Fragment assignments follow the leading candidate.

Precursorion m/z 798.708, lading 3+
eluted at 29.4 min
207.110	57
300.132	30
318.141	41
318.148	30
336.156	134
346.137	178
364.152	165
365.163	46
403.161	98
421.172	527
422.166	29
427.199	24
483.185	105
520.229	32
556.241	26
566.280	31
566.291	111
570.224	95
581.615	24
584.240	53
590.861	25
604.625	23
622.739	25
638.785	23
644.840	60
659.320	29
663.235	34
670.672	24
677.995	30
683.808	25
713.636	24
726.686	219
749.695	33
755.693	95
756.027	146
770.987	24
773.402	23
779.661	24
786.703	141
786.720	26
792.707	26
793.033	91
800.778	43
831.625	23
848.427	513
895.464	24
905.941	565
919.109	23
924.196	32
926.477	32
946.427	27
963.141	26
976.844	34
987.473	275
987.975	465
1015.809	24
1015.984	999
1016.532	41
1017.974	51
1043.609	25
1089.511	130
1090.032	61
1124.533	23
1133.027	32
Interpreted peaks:
m/z 566.291: y4
m/z 644.840: y10^2+
m/z 848.427: y13^2+
m/z 905.941: y14^2+
m/z 987.473: y15^2+
m/z 1015.984: y16^2+
m/z 1089.511: y17^2+
m/z 726.686: y17^3+
m/z 1133.027: y18^2+
m/z 755.693: y18^3+
m/z 364.152: b3
m/z 421.172: b4
m/z 584.240: b5
m/z 1124.533: y18-17^2+
m/z 346.137: b3-18
m/z 403.161: b4-18
m/z 336.156: a3
m/z 556.241: a5
m/z 792.707: precursor-18^3+
m/z 793.033: precursor-17^3+
m/z 483.185: internal-FGYD
m/z 756.027: y18^3+ 13C
m/z 987.975: y15^2+ 13C
Possible identities:
1) (+42.01)-SSFGYDPYFSTSYKRRYVE | 0.90
PTMs: acetylation on the N-terminus | Chemical formula: C111H152N26O34 | Backbone bonds with an ion: 8 of 18 | From protein: Neurofilament light polypeptide (Nefl, P08551) | Residues: 2-20 | Stretches of unproven order: P7-F9, S10-R15, R16-E19

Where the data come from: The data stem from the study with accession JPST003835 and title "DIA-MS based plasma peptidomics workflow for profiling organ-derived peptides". The sample was taken from Mus musculus. Conditions of this sample: material: cerebellum; extract: endogenous peptide extract. Data were acquired on peptides that had not been treated with a protease. Recorded on timsTOF HT.